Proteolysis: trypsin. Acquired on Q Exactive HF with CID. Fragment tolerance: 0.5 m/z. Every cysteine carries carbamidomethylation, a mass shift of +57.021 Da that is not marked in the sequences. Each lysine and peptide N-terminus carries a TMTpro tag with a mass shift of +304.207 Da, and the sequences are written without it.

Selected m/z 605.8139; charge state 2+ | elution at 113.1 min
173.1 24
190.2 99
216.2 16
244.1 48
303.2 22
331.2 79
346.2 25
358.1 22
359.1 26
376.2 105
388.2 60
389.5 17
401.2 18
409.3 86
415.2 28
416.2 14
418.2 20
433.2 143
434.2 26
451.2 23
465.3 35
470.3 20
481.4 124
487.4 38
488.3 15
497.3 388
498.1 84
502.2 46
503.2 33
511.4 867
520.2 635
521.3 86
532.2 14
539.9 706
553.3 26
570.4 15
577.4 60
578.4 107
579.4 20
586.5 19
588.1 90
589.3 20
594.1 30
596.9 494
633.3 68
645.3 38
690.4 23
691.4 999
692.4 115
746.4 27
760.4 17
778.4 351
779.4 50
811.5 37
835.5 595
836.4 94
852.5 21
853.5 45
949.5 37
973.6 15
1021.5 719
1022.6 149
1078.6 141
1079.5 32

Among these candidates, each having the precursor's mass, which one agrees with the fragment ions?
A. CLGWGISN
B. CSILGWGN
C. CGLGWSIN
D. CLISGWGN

D, which is CLISGWGN. Matches among the b and y ions: 5 for A, 9 for B, 4 for C and 13 for D.

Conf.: 99%
Fragment annotation: 173.1: y_2-NH3, 190.2: y_2, 358.1: y_3-H2O, 359.1: y_3-NH3, 376.2: y_3, 415.2: y_4-H2O, 433.2: y_4, 434.2: y_4 13C, 465.3: b_1, 502.2: y_5-H2O, 520.2: y_5, 521.3: y_5 13C, 578.4: b_2, 579.4: b_2 13C, 596.9: precursor-H2O++, 633.3: y_6, 691.4: b_3, 692.4: b_3 13C, 746.4: y_7, 760.4: b_4-H2O, 778.4: b_4, 779.4: b_4 13C, 835.5: b_5, 836.4: b_5 13C, 1021.5: b_6, 1022.6: b_6 13C, 1078.6: b_7, 1079.5: b_7 13C